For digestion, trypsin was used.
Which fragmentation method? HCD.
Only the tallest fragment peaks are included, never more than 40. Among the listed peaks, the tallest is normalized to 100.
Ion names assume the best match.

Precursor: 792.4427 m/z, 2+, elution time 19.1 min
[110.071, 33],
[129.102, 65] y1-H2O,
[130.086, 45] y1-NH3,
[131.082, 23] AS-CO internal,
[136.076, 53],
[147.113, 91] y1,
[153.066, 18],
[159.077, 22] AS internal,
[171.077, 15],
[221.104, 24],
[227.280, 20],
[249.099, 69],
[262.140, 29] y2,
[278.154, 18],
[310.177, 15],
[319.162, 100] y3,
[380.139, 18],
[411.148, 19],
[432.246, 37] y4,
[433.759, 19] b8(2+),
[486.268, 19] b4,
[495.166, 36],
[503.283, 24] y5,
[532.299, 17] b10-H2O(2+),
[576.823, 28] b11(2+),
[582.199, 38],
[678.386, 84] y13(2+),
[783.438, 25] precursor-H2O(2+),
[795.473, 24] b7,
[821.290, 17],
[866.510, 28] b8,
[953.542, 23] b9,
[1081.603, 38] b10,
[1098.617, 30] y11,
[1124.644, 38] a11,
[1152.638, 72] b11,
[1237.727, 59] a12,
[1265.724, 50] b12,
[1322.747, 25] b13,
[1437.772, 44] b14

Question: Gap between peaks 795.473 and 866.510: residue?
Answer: A gap of 71.037 fits alanine (A), residue mass 71.037.

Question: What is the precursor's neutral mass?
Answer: Result 1582.871 Da; calc: (m/z − 1.00728) × 2.

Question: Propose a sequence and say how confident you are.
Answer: VETRPIVASQAIGDK
ID confidence: 99%